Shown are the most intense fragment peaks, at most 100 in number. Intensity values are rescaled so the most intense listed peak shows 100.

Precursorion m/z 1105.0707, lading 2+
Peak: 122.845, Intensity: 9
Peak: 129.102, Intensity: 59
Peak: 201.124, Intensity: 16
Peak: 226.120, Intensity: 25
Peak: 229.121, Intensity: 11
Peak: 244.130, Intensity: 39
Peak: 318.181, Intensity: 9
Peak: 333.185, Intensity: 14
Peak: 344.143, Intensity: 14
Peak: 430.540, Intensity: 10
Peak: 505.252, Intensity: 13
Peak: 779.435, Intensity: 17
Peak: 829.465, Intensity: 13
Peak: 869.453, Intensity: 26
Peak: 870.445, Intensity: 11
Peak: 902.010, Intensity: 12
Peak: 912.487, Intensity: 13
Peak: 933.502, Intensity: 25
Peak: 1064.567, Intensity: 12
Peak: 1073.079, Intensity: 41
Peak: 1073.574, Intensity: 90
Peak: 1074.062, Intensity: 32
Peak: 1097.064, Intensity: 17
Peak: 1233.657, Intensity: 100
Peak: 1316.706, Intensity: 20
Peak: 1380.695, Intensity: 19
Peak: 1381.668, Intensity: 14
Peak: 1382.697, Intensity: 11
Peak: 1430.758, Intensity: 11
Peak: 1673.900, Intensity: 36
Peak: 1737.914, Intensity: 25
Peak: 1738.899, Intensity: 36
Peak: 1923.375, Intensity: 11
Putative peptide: DIDKPFLM[Oxidation]PIEDVFSITGR
Certainty: very likely, 90%
Modifications: oxidation on M8; Chemical formula: C100H157N23O31S; Calculated monoisotopic mass: 2208.1137 Da; Explained intensity: 58%; Cleavages seen: 7 of 18; Precursor neutral mass: 2208.127 Da
Ion assignments:
| m/z | ion |
|---|---|
| 333.185 | y3 |
| 779.435 | y7 |
| 1233.657 | y11 |
| 1380.695 | y12 |
| 1737.914 | y15 |
| 869.453 | y15^2 |
| 933.502 | y16^2 |
| 229.121 | b2 |
| 344.143 | b3 |
| 829.465 | b7 |
| 1673.900 | y15-64 |
| 912.487 | b8-64 |
| 201.124 | a2 |
| 1073.079 | precursor-64^2 |
| 505.252 | internal-PFLM[Oxidation] |
| 1073.574 | precursor-64^2+i |

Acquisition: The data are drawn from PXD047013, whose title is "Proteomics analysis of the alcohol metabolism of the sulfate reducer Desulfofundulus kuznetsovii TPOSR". The sample comes from Desulfofundulus sp. TPOSR. Sample conditions: strain: TPOSR (DSM 110707); genome: GCF_011393055.1; material: cells; treatment: lactate (20 mM) as electron donor; time: mid-exponential phase. Proteins were subjected to digestion with trypsin. MS/MS on Orbitrap Exploris 480, fragmentation by HCD.